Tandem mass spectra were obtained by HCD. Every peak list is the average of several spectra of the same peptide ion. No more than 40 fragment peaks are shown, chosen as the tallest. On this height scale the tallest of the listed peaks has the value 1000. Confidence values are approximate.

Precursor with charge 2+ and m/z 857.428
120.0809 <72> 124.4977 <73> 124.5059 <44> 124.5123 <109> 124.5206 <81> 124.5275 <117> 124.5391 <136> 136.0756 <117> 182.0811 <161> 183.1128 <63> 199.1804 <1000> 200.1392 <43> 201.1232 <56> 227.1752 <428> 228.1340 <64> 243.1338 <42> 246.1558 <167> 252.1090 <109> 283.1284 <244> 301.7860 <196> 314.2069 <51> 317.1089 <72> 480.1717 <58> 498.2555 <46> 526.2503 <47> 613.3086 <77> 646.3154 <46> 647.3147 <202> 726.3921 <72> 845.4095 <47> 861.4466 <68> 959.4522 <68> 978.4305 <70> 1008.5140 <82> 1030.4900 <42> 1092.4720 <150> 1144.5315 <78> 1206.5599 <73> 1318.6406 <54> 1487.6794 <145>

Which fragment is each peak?
120.08 F immonium
136.08 Y immonium
182.08 y1
183.11 internal-LS-18
199.18 a2
200.14 internal-NI-28
201.12 internal-LS
227.18 b2
228.13 internal-NI
252.11 internal-HN
283.13 y2
314.21 b3
317.11 internal-SDN
480.17 internal-SDNY
526.25 b5-17
647.31 y5
861.45 y7
1008.51 y8
1318.64 b11
1487.68 y12

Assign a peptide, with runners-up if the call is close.
ILSDNYFTLHNITY (prob. 0.99)

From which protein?
GDP-mannose pyrophosphatase (nudK, P37128), residues 12 to 25.

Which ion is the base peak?
mz=199.1804; ion=a2; description=the first 2 residues (IL), charge 1+, minus CO